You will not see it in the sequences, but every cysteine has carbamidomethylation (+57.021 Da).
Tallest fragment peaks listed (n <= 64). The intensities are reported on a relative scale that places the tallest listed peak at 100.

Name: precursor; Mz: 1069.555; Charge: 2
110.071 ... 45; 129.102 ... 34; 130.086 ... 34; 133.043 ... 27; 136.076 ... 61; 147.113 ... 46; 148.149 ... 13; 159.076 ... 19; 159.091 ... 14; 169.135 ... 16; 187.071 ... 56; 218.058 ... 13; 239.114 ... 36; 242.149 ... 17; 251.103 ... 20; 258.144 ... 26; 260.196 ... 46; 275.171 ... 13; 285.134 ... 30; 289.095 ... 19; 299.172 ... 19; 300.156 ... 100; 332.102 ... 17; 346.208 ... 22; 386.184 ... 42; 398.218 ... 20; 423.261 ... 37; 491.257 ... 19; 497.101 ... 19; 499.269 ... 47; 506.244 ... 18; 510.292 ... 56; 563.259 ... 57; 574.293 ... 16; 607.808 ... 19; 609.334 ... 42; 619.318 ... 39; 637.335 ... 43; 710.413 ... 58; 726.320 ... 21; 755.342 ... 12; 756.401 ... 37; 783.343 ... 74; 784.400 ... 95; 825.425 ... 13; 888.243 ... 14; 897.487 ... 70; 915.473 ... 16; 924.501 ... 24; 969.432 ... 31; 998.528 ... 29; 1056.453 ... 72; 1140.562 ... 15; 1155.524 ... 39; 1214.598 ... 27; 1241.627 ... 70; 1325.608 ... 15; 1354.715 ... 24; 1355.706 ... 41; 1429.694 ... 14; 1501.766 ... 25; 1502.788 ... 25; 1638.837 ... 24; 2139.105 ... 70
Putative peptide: GELVTHFLTTDVDSLSYLK
Assignment confidence: 99%
Modified residues: none
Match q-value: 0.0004
Order taken from the database: G1-E2, V4-T5, T10-D11, S14-L15
Annotation: [(147.113, "y1"), (260.196, "y2"), (423.261, "y3"), (510.292, "y4"), (710.413, "y6"), (825.425, "y7"), (924.501, "y8"), (1140.562, "y10"), (1241.627, "y11"), (1354.715, "y12"), (1501.766, "y13"), (1638.837, "y14"), (187.071, "b2"), (300.156, "b3"), (637.335, "b6"), (784.400, "b7"), (897.487, "b8"), (998.528, "b9"), (1214.598, "b11"), (607.808, "b11^2"), (129.102, "y1-H2O"), (130.086, "y1-NH3"), (619.318, "b6-H2O"), (159.076, "a2"), (609.334, "a6"), (756.401, "a7"), (239.114, "internal TH"), (251.103, "internal SY"), (285.134, "internal HF"), (386.184, "internal THF"), (398.218, "internal HFL"), (499.269, "internal THFL"), (110.071, "immonium H"), (136.076, "immonium Y")]

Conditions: Recorded for this sample: material: cells. The sample was digested using trypsin. Analysis was carried out on Orbitrap Fusion Lumos.